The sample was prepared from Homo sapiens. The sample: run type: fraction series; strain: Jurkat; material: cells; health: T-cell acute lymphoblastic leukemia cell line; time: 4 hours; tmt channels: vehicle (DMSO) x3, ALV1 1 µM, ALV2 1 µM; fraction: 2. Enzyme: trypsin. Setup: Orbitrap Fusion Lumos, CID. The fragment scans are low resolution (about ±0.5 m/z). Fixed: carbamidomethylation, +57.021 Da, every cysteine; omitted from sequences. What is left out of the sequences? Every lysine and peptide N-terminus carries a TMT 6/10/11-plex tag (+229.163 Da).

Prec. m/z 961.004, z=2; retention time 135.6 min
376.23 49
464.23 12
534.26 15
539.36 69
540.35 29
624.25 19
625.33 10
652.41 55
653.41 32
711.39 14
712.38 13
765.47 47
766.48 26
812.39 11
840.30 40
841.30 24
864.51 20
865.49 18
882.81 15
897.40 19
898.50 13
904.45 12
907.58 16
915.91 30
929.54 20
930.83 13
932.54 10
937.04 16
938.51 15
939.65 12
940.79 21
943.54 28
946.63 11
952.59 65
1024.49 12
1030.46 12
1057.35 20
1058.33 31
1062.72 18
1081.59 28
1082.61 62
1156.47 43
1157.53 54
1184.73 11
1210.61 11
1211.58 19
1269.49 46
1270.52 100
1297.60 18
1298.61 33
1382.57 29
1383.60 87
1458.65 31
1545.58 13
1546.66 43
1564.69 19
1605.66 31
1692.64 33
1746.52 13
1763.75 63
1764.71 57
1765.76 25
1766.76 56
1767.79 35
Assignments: 539.36 y2; 652.41 y3; 376.23 y1; 765.47 y4; 1269.49 b9; 1156.47 b8; 840.30 b5; 1382.57 b10; 540.35 y2 M+1; 1081.59 y7; 766.48 y4 M+1; 841.30 b5 M+1; 864.51 y5; 1057.35 b7; 624.25 b3; 897.40 b6; 1297.60 y9; 711.39 b4; 898.50 b6 M+1; 1545.58 b11; 1024.49 y6; 464.23 b2; 812.39 a5; 1210.61 y8; 625.33 b3 M+1
Interpretation: SFCSEGCVLLYK [99%]
PTMs: only the fixed ones; Calculated mass: 1919.9891 Da; Matched intensity: 36%; Neutral mass: 1919.993 Da; Order taken from the database: S1-F2